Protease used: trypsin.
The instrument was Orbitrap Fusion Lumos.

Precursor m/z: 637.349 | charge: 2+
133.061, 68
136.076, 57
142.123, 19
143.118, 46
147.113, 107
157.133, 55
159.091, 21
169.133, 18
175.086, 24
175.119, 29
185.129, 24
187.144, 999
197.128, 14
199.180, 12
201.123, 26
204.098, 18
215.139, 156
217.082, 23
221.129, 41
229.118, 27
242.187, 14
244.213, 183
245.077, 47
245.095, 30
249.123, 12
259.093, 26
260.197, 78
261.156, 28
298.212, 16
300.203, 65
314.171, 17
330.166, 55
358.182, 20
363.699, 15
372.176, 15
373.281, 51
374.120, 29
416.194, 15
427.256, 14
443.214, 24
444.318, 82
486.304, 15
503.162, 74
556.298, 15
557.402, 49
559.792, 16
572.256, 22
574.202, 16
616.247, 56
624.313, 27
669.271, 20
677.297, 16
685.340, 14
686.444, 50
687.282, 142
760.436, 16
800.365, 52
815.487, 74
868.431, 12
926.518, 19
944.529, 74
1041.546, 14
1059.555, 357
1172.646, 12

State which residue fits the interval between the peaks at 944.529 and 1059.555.
A gap of 115.026 fits aspartate (D), residue mass 115.027.

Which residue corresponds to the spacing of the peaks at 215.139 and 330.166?
Delta = 115.027; match: aspartate (D) (residue mass 115.027).

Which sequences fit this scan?
TLDEEEIAILK, 0.99

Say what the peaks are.
y1 147.113
y2 260.197
y3 373.281
y4 444.318
y5 557.402
y6 686.444
y7 815.487
y8 944.529
y9 1059.555
y10 1172.646
b2 215.139
b3 330.166
y2-H2O 242.187
y8-H2O 926.518
y9-H2O 1041.546
b2-H2O 197.128
a2 187.144
IA-CO internal 157.133
IA internal 185.129
LD-CO internal 201.123
DE-CO internal 217.082
LD internal 229.118
DE internal 245.077
EE internal 259.093
IAI internal 298.212
EIA internal 314.171
EEI internal 372.176
DEE internal 374.120
EIAI internal 427.256
EEIA internal 443.214
DEEE internal 503.162

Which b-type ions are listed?
b2 and b3.

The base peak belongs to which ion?
That's a2 at m/z 187.144, in other words the first 2 residues (TL), charge 1+, minus CO.

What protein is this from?
26s protease regulatory subunit (EHI_052050, C4M846), residues 11 to 21.